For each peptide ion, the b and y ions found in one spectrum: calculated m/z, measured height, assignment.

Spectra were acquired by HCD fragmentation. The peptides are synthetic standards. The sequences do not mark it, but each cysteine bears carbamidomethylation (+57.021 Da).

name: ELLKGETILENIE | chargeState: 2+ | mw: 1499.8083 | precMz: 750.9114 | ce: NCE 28
M/Z, intensity, label
1240.678, 1.000, b11
884.509, 0.900, b8
563.821, 0.630, b10^2
261.145, 0.610, y2
997.593, 0.610, b9
677.385, 0.590, b12^2
1126.635, 0.540, b10
243.134, 0.510, b2
620.843, 0.500, b11^2
148.060, 0.290, y1
499.300, 0.270, b9^2
771.425, 0.270, b7
375.187, 0.230, y3
670.377, 0.170, b6
504.230, 0.150, y4
617.314, 0.130, y5
356.218, 0.100, b3
442.758, 0.100, b8^2
484.313, 0.070, b4
1258.689, 0.060, y11
541.334, 0.040, b5
1145.605, 0.040, y10
629.848, 0.030, y11^2

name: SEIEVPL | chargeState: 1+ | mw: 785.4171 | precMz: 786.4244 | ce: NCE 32
M/Z, intensity, label
459.209, 1.000, b4
229.155, 0.830, y2
330.166, 0.720, b3
217.082, 0.670, b2
558.277, 0.100, b5
328.223, 0.090, y3

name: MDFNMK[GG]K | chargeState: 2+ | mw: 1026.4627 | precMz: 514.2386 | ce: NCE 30
M/Z, intensity, label
896.429, 1.000, y6
781.403, 0.940, y5
247.075, 0.810, b2
634.334, 0.520, y4
389.251, 0.460, y2
520.291, 0.400, y3
147.113, 0.230, y1
391.205, 0.110, y5^2
394.143, 0.080, b3

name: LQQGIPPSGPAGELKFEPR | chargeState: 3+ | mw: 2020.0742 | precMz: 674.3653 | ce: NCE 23
M/Z, intensity, label
741.391, 1.000, y14^2
890.473, 0.160, y17^2
540.314, 0.130, b5
242.150, 0.100, b2
826.444, 0.090, y16^2
427.230, 0.040, b4
370.208, 0.030, b3
272.172, 0.020, y2
692.865, 0.020, y13^2
797.933, 0.020, y15^2
395.235, 0.010, y6^2

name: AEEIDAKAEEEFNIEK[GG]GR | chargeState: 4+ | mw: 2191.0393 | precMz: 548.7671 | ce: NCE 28
M/Z, intensity, label
603.321, 1.000, y4
201.087, 0.620, b2
474.278, 0.400, y3
716.405, 0.370, y5
830.448, 0.260, y6
330.130, 0.210, b3
232.140, 0.180, y2
875.424, 0.150, y14^2
358.706, 0.130, y5^2
621.646, 0.120, y15^3
664.660, 0.120, y16^3
583.952, 0.100, y14^3
489.262, 0.070, y7^2
977.516, 0.060, y7
415.728, 0.050, y6^2
545.609, 0.050, y13^3
608.272, 0.050, b11^2
1215.538, 0.050, b11
757.373, 0.040, b7
931.966, 0.040, y15^2
302.164, 0.030, y4^2
443.214, 0.030, b4
558.241, 0.030, b5
707.675, 0.030, y17^3
718.344, 0.030, y11^2
782.392, 0.030, y12^2
175.119, 0.020, y1
543.751, 0.020, b10^2
682.826, 0.020, y10^2
817.910, 0.020, y13^2
1086.495, 0.020, b10
1362.606, 0.020, b12
629.278, 0.010, b6
681.807, 0.010, b12^2
738.828, 0.010, b13^2